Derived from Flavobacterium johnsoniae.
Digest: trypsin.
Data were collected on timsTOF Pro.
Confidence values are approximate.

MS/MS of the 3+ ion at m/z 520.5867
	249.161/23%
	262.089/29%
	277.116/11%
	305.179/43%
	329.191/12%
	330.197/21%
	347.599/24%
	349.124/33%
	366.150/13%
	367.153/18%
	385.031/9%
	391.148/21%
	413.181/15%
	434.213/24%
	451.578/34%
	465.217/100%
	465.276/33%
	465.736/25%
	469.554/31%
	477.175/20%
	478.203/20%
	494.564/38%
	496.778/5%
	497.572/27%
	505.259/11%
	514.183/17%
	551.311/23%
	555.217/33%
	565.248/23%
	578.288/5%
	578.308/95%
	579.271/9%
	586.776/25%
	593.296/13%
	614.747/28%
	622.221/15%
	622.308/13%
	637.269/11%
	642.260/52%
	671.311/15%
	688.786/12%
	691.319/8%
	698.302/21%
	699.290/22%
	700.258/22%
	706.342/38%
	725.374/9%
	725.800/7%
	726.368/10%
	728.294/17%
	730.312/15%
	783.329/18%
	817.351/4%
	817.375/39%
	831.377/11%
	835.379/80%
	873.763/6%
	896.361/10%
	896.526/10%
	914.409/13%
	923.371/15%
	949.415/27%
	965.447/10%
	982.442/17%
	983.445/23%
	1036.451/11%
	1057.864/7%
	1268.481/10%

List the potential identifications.
NHNVIFENSAEASK [99%]

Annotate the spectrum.
  465.217 b4
  578.308 b5
  835.379 y8
  305.179 y3
  817.375 y8-18
  706.342 y7
  349.124 b3-17
  982.442 y9
  366.150 b3
  505.259 y5
  725.374 b6

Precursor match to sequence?
Using the theoretical m/z of 520.5865, one obtains an error of +0.4 ppm.

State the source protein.
Glucosamine-6-phosphate deaminase (nagB, A0A1M5J3R6), residues 23 to 36.